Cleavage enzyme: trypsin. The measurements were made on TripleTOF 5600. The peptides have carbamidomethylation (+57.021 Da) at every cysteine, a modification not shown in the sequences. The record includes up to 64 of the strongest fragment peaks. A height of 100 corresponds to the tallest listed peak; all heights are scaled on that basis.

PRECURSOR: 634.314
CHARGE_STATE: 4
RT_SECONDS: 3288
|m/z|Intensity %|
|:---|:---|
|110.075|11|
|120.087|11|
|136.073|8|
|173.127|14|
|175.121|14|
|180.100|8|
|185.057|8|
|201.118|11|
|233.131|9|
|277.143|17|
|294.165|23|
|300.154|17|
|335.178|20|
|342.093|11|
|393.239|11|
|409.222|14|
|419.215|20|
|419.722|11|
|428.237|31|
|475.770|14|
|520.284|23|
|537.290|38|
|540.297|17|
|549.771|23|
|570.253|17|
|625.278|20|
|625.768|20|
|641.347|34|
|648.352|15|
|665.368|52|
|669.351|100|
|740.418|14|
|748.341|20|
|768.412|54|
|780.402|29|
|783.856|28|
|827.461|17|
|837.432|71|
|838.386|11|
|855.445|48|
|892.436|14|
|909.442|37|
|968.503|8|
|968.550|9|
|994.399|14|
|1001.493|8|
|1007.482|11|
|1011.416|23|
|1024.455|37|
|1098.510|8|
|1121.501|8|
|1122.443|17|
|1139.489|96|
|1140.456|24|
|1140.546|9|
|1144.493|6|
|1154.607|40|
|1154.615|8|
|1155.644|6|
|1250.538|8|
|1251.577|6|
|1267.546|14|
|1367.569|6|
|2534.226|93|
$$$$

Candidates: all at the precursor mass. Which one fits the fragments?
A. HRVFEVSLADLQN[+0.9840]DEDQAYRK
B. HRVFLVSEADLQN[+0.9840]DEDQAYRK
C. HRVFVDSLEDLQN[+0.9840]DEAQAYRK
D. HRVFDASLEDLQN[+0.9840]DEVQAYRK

Which one? A, HRVFEVSLADLQN[+0.9840]DEDQAYRK. How many b and y ions does each candidate match? 19 for A, 15 for B, 4 for C and 5 for D.

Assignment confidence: firm, 99%
Explained peaks:
mz,ion
669.351,b5
1139.489,y9
2534.226,p
837.432,b7-18
768.412,b6
665.368,y5
855.445,b7
1154.607,b10
1024.455,y8
909.442,y7
641.347,a5
780.402,y6
783.856,y13(2+)
520.284,b9(2+)
294.165,b2
625.278,y10-18(2+)
419.215,b7-18(2+)
335.178,b5(2+)
625.768,y10-17(2+)
748.341,y12(2+)
540.297,b4
277.143,b2-17
300.154,LAD internal
570.253,y9(2+)
648.352,y5-17
1267.546,y10
475.770,b8-18(2+)
740.418,a6
393.239,b3
419.722,b7-17(2+)
968.550,b8
136.073,immonium Y
1121.501,y9-18
1250.538,y10-17